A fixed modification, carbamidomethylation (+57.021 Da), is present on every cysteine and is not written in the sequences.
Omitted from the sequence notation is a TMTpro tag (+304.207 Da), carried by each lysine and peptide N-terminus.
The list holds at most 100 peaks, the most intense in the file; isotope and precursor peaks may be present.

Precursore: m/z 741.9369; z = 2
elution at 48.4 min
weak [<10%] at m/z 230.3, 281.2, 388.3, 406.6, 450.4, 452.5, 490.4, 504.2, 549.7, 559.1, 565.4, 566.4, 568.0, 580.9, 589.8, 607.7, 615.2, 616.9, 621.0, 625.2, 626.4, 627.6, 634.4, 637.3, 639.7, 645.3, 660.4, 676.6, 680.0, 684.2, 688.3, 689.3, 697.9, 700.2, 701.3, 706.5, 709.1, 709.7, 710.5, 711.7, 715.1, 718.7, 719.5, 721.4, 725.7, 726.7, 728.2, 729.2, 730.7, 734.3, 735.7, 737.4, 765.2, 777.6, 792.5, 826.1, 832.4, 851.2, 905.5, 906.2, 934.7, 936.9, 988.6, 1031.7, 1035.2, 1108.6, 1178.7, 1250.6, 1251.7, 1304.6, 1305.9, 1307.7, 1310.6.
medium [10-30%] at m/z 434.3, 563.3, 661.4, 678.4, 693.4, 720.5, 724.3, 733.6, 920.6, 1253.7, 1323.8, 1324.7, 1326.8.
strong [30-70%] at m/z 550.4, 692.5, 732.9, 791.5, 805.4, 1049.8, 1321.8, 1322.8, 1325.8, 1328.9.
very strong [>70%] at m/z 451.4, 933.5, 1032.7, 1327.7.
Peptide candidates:
- EEELQVK [99%]
Formula: C53[13C]14H113N11[15N]4O21; Calculated mass: 1481.8587 Da; Precursor mass error: +0.4 ppm; Matched intensity: 49%; Backbone bonds with an ion: 6 of 6; Protein match: Butyrophilin subfamily 2 member A1 (BTN2A1, Q7KYR7); Organism: Homo sapiens
Fragment annotation:
451.4: y1
550.4: y2
678.4: y3
791.5: y4
920.6: y5
1049.8: y6
434.3: b1
563.3: b2
692.5: b3
805.4: b4
933.5: b5
1032.7: b6
660.4: y3-H2O
661.4: y3-NH3
1031.7: y6-H2O
732.9: precursor-H2O++
452.5: y1 13C
693.4: b3 13C
792.5: y4 13C

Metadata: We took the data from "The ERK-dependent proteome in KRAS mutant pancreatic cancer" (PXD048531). Species sampled: Homo sapiens. The study maps ERK-dependent protein and phosphosite changes in KRAS mutant pancreatic cancer cell lines treated with the selective ERK1/2 inhibitor SCH772984 or DMSO for 1 and 24 h. Each cell line forms one TMTpro 16-plex set (quadruplicates per condition and time), fractionated by high-pH reversed phase and analysed for global proteome and Fe-NTA/TiO2-enriched phosphoproteome. Conditions of this sample: material: cultured cells; health: pancreatic ductal adenocarcinoma (KRAS mutant); extract: total peptides (global proteome); multiplexed conditions: SCH772984 1 uM vs vehicle (DMSO), 1 h and 24 h; fraction: 8. The digest was prepared with trypsin. MS2 spectra: CID, acquired on Orbitrap Fusion Lumos. MS2 resolution: low (0.5 m/z tolerance).